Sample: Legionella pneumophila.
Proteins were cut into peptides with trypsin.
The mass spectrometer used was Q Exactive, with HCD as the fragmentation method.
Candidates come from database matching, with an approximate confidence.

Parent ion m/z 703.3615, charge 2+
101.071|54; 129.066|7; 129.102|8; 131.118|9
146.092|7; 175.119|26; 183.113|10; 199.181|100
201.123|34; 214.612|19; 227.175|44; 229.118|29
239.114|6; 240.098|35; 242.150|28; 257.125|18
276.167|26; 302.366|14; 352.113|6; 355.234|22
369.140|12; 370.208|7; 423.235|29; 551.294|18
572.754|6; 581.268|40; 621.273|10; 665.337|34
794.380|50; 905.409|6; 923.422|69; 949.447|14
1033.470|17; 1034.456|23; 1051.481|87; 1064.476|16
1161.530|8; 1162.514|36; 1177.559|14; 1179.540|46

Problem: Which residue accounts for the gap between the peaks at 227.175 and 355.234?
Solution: Delta = 128.059; match: glutamine (Q) (residue mass 128.059).

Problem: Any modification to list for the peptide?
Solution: No, none to report.

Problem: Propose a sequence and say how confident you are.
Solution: ILQQEENQFTR
Certainty: 0.99
Alternative assignments: -

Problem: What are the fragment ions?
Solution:
ion	m/z
a2	199.181
y8	1051.481
y7	923.422
imm(Q)	101.071
y6	794.380
y9	1179.540
b2	227.175
y9-H2O²⁺	581.268
y9-NH3	1162.514
y5	665.337
y3	423.235
LQ internal	242.150
y1	175.119
y2	276.167
y8-NH3	1034.456
b3	355.234
QQ internal	257.125
y4	551.294
y8-H2O	1033.470
y9-H2O	1161.530
LQQ internal	370.208
y7-H2O	905.409
Likely interfering peptide: EVIDTNIDETEK [z=2] - b2 229.118, y5 621.273, y8 949.447, y9 1064.476, y10 1177.559